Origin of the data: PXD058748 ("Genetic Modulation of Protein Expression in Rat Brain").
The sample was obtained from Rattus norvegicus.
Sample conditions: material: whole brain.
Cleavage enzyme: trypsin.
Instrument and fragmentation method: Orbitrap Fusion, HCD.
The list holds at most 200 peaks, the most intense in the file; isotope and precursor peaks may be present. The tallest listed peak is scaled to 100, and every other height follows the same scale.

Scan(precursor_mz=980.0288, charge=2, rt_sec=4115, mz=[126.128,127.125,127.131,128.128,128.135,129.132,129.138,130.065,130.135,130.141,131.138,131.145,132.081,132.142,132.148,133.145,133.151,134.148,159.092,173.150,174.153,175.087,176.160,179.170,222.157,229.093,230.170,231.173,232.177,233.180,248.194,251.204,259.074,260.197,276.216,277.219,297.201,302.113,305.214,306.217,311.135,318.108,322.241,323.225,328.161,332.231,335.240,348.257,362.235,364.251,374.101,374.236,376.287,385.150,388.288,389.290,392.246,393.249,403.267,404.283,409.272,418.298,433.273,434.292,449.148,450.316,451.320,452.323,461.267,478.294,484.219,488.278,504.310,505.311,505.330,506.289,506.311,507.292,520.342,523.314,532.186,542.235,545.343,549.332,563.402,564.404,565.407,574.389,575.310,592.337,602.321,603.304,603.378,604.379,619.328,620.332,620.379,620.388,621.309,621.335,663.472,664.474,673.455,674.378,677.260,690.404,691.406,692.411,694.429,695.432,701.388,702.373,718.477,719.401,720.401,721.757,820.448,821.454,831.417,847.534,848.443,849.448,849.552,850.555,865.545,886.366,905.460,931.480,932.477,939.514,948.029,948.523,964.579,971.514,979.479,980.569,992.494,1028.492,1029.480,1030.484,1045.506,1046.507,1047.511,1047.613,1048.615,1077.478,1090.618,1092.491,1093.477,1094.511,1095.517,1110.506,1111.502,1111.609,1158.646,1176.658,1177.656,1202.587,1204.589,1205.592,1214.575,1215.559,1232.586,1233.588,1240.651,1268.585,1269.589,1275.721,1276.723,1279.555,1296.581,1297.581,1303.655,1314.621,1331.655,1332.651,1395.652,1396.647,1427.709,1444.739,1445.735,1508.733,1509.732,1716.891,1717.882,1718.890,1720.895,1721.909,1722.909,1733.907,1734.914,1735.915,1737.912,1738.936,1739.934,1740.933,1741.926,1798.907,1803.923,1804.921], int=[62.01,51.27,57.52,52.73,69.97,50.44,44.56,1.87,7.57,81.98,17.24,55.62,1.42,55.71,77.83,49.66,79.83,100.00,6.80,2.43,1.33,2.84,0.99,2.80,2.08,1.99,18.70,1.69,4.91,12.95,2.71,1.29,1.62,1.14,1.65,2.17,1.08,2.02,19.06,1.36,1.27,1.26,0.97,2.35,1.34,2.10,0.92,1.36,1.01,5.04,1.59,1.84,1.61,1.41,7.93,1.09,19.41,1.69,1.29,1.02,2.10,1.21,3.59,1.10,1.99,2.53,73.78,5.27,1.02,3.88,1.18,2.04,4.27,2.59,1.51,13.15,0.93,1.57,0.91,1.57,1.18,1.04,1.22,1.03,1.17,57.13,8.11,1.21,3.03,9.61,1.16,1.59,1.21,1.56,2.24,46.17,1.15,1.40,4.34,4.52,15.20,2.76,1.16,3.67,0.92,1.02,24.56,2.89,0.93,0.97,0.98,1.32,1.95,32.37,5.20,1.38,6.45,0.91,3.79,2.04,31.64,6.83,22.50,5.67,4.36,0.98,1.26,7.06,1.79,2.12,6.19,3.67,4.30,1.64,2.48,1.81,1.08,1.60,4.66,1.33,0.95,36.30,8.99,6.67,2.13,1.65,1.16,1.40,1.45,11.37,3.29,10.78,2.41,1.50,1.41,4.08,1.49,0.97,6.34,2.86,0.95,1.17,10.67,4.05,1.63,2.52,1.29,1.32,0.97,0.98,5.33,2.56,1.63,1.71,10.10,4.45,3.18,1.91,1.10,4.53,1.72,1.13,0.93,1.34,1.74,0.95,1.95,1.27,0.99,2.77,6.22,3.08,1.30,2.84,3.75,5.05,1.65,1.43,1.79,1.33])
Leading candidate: [+304.2071]-SNNVEM[+15.9949]DWVLK[+304.2071], 99%
Modified residues: a TMTpro tag on the N-terminus, oxidation on M6 and a TMTpro tag on K11 | Theoretical neutral mass: 1958.0428 Da | Precursor error: +0.1 ppm | Bonds covered: 10 of 10 | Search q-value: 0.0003 | Neutral mass: 1958.043 Da
Fragment ions:
- tag reporter, 126.13
- tag reporter, 127.13
- tag reporter, 127.13
- tag reporter, 128.13
- tag reporter, 128.14
- tag reporter, 129.13
- tag reporter, 129.14
- tag reporter, 130.14
- tag reporter, 130.14
- tag reporter, 131.14
- tag reporter, 131.15
- tag reporter, 132.14
- tag reporter, 132.15
- tag reporter, 133.15
- tag reporter, 133.15
- tag reporter, 134.15
- W immonium, 159.09
- internal NN, 229.09
- internal DW, 302.11
- cleaved tag, 305.21
- cleaved tag iso1, 306.22
- internal NNV, 328.16
- a1, 364.25
- b1, 392.25
- b1 iso1, 393.25
- y1-NH3, 434.29
- internal M[+15.9949]DW, 449.15
- y1, 451.32
- y1 iso1, 452.32
- a2, 478.29
- b2-H2O, 488.28
- b2, 506.29
- b2 iso1, 507.29
- y2, 564.40
- y2 iso1, 565.41
- a3, 592.34
- b3-H2O, 602.32
- b3-NH3, 603.30
- b3, 620.33
- y3, 663.47
- y3 iso1, 664.47
- a4, 691.41
- a4 iso1, 692.41
- b4-H2O, 701.39
- b4-NH3, 702.37
- b4, 719.40
- b4 iso1, 720.40
- a5, 820.45
- a5 iso1, 821.45
- b5-NH3, 831.42
- b5, 848.44
- b5 iso1, 849.45
- y4, 849.55
- y4 iso1, 850.56
- b6-CH4SO, 931.48
- b6-CH4SO iso1, 932.48
- prec-CH4SO++, 948.03
- prec-CH4SO++ iso1, 948.52
- y5, 964.58
- prec-NH3++, 971.51
- b7-CH4SO, 1046.51
- b7-CH4SO iso1, 1047.51
- y6-CH4SO, 1047.61
- y6-CH4SO iso1, 1048.62
- b7-H2O, 1092.49
- b7-NH3, 1093.48
- b7, 1110.51
- b7 iso1, 1111.50
- y6, 1111.61
- y7-CH4SO, 1176.66
- y7-CH4SO iso1, 1177.66
- b8-CH4SO, 1232.59
- b8-CH4SO iso1, 1233.59
- y7, 1240.65
- a8, 1268.59
- a8 iso1, 1269.59
- y8-CH4SO, 1275.72
- y8-CH4SO iso1, 1276.72
- b8-NH3, 1279.56
- b8, 1296.58
- b8 iso1, 1297.58
- b9-CH4SO, 1331.66
- b9-CH4SO iso1, 1332.65
- b9, 1395.65
- b9 iso1, 1396.65
- b10-CH4SO, 1444.74
- b10-CH4SO iso1, 1445.74
- b10, 1508.73
- b10 iso1, 1509.73